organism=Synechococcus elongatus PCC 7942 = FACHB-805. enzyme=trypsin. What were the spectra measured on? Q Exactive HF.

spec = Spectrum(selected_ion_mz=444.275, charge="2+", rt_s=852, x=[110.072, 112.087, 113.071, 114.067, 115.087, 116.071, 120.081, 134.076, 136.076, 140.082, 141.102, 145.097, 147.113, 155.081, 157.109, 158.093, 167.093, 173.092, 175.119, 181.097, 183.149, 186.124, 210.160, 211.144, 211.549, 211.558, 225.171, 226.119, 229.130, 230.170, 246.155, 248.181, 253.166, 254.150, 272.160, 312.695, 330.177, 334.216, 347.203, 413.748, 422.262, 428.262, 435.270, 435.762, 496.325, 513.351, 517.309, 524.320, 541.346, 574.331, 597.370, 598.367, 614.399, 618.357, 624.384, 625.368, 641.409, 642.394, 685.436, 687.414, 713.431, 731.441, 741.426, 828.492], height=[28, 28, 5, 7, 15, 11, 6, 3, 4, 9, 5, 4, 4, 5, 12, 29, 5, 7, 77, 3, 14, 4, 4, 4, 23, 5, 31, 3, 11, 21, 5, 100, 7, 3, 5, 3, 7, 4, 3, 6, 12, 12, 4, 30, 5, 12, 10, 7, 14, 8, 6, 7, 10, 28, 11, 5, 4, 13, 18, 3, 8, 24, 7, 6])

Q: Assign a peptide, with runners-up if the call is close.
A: RITGLTAR
P(correct): 0.99

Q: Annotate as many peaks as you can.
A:
R-NH3 immonium 112.09
y1-H2O+ 157.11
y1-NH3+ 158.09
y1+ 175.12
y2-NH3+ 229.13
y2+ 246.16
b2-NH3+ 253.17
int. ITG-H2O 254.15
int. ITG 272.16
b6-H2O++ 312.70
y3-NH3+ 330.18
y3+ 347.20
b4+ 428.26
p-H2O++ 435.27
p-NH3++ 435.76
a5+ 513.35
y5+ 517.31
b5-NH3+ 524.32
b5+ 541.35
a6+ 614.40
y6+ 618.36
b6-H2O+ 624.38
b6-NH3+ 625.37
b6+ 642.39
a7+ 685.44
b7+ 713.43
y7+ 731.44

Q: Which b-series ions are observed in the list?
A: b4, b5, b6 and b7.

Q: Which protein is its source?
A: Small ribosomal subunit protein bS18 (rpsR, Q31P66), residues 39 to 46.